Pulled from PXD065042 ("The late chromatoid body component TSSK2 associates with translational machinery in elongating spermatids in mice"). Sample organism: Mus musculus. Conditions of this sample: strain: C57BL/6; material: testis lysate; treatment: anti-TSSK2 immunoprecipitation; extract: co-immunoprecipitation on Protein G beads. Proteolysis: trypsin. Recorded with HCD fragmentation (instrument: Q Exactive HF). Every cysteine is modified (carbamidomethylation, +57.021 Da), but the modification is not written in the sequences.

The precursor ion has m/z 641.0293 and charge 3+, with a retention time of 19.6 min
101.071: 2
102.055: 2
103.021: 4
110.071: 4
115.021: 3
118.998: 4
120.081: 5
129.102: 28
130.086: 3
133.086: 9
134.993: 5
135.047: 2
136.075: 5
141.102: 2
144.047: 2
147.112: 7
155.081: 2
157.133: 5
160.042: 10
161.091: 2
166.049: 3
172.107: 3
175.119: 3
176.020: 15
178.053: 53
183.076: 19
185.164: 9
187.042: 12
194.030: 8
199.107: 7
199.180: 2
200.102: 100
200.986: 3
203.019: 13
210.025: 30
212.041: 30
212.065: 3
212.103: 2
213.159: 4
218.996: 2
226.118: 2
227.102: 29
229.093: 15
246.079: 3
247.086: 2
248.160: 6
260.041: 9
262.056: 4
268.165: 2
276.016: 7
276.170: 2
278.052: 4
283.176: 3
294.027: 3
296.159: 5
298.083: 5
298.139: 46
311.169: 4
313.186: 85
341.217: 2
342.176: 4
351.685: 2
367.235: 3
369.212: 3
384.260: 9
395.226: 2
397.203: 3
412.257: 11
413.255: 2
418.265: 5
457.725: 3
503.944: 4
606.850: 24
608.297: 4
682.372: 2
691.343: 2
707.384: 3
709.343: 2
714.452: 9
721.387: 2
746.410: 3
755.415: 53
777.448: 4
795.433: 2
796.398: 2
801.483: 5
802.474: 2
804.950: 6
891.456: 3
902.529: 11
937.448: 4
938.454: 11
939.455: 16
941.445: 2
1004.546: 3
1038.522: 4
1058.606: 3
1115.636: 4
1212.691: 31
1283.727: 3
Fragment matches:
b2: 200.102
b3: 313.186
y16 2+: 755.415
PEA internal: 298.139
y13: 1212.691
PE internal: 227.102
y1-H2O: 129.102
y13 2+: 606.850
b2-NH3: 183.076
y9: 902.529
b4: 412.257
LV-CO internal: 185.164
a4: 384.260
y7: 714.452
PE-CO internal: 199.107
y1: 147.112
y17 2+: 804.950
y2: 248.160
y8: 801.483
y4: 418.265
b3-NH3: 296.159
PGGV internal: 311.169
y12: 1115.636
LV internal: 213.159
y16-H2O 2+: 746.410
a2: 172.107
y14: 1283.727
y1-NH3: 130.086
imm. E: 102.055
PG internal: 155.081
imm. Q: 101.071
APG internal: 226.118
b4-NH3: 395.226
PGG internal: 212.103
QLV internal: 341.217
Hits:
  AQLVPEAPGGVTSPAKGITK, probability 99%
Monoisotopic mass: 1920.0680 Da | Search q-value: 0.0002 | Protein match: Testis-specific serine kinase substrate (Tsks, O54887) | Residues: 29-48 | Species: Mus musculus | Order not fixed by the main ion series: A1-Q2, P5-E6, G9-V11, P14-K16, G17-I18